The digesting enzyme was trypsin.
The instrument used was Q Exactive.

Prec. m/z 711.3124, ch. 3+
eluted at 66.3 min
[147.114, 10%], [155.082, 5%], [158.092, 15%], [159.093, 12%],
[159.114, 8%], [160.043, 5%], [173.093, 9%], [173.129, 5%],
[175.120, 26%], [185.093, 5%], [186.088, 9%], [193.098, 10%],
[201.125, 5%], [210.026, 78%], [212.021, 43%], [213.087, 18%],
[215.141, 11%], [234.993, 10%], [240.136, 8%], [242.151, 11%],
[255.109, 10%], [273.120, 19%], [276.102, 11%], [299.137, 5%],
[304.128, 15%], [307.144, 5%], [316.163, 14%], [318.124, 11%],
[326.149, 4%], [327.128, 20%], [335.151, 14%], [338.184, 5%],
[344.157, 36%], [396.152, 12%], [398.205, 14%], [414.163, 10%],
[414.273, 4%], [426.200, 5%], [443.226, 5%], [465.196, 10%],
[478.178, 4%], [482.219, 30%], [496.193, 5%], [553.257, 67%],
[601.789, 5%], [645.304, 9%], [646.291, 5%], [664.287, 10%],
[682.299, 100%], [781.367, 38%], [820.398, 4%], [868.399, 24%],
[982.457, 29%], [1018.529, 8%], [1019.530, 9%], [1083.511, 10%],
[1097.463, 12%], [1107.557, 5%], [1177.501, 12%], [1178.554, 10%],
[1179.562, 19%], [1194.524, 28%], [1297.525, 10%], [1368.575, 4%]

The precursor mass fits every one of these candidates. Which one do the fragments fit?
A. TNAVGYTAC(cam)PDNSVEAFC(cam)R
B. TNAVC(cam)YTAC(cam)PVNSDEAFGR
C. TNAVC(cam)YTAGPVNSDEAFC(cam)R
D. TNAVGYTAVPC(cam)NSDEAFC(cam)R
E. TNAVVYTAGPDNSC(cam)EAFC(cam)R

A; TNAVGYTAC(cam)PDNSVEAFC(cam)R.

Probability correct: 95%
Marked peaks: 155.082 is internal TA-H2O, 158.092 is y1-NH3, 173.093 is internal TA, 175.120 is y1, 185.093 is internal PD-CO, 186.088 is internal NA, 213.087 is internal PD, 318.124 is y2-NH3, 327.128 is internal PDN, 335.151 is y2, 414.163 is internal PDNS, 426.200 is b5-NH3, 443.226 is b5, 465.196 is y3-NH3, 482.219 is y3, 553.257 is y4, 664.287 is y5-H2O, 682.299 is y5, 781.367 is y6, 868.399 is y7, 1097.463 is y9, 1177.501 is y10-NH3, 1194.524 is y10